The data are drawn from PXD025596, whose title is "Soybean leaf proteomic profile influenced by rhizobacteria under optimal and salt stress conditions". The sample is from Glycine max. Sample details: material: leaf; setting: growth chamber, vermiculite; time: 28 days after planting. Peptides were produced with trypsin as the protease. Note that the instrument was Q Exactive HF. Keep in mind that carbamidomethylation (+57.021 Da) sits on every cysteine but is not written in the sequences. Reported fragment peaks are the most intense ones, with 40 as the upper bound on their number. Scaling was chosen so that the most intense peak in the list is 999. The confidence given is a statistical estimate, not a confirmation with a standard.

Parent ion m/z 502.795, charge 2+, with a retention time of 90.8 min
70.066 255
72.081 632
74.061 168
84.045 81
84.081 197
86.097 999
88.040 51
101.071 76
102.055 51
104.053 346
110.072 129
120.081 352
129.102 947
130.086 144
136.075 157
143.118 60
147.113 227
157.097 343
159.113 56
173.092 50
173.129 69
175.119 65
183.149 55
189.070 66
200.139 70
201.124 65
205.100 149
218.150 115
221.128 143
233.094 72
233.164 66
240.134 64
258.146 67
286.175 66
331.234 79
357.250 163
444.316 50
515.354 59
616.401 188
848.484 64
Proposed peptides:
- GVTMTAILAK | moderate, 70%
- GVTMTALLAK | very low, 30%
Measured neutral mass: 1003.575 Da
Fragment matches (top candidate): 72.081: Imm-V; 74.061: Imm-T; 84.081: Imm-K-NH3; 86.097: Imm-L/I; 104.053: Imm-M; 129.102: a(2); 130.086: y(1)-NH3; 147.113: y(1); 157.097: b(2); 173.092: internal TA; 200.139: y(2)-H2O; 201.124: y(2)-NH3; 205.100: internal TM-CO; 218.150: y(2); 233.094: internal TM; 240.134: b(3)-H2O; 258.146: b(3); 286.175: internal TAI; 331.234: y(3); 444.316: y(4); 515.354: y(5); 616.401: y(6); 848.484: y(8)